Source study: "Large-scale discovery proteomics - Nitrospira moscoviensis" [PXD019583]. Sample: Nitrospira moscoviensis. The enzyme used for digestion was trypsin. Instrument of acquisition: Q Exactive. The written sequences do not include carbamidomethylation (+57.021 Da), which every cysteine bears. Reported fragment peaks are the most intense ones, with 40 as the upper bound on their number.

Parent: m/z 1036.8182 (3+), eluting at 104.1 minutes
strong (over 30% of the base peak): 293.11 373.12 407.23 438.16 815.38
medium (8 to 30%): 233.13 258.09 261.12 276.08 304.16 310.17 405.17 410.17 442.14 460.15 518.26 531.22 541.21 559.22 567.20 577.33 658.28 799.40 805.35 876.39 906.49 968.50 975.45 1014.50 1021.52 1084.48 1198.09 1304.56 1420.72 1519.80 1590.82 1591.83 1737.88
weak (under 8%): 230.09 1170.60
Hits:
  (-17.03)-QYYEFPCDSVVFAVGDKVDETVGLPYK: 90%
PTMs: cyclisation to pyroglutamate on the N-terminus; Theoretical neutral mass: 3107.4474 Da; Cleavages seen: 12 of 26; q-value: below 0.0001; Protein: Putative Ferredoxin-NADP(+) reductase (NITMOv2_2087, A0A0K2GCC5); Position in protein: 288-314; Residues the ladder does not order: Q1-Y3, P6-V11, G15-V18, E20-V22, G23-L24, Y26-K27
Fragment assignments: 310.17 (y2) | 407.23 (y3) | 577.33 (y5) | 906.49 (y8) | 1021.52 (y9) | 1420.72 (y13) | 1519.80 (y14) | 1590.82 (y15) | 1737.88 (y16) | 1198.09 (y22 2+) | 438.16 (b3) | 567.20 (b4) | 410.17 (a3) | 373.12 (internal PCD) | 460.15 (internal PCDS) | 559.22 (internal PCDSV) | 658.28 (internal PCDSVV) | 1591.83 (y15 M+1)